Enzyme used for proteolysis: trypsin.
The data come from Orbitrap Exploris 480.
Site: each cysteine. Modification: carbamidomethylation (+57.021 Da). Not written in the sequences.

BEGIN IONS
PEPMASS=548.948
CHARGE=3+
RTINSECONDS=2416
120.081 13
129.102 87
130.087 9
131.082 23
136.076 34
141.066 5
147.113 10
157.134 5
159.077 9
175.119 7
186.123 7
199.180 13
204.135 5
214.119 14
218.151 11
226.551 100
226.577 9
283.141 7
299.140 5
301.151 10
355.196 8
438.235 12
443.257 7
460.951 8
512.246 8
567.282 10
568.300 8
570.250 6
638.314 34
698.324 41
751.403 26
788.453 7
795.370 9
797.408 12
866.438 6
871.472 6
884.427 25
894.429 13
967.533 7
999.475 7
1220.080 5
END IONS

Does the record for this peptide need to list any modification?
None to report.

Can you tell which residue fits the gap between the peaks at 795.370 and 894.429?
The observed gap, 99.059, agrees with the residue mass of valine (V), 99.068.

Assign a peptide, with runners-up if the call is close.
YYKDAPGVLAEGYAK (99%)

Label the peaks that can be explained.
129.10  y1-H2O
130.09  y1-NH3
136.08  imm(Y)
147.11  y1
218.15  y2
299.14  a2
438.24  y4
567.28  y5
570.25  b4
638.31  y6
751.40  y7
795.37  b7
866.44  a8
894.43  b8
Probably co-isolated: VNSVWSSYR (2+), giving y1 175.12, b2 214.12, b3 301.15, y4 512.25, y5 698.32, y7 884.43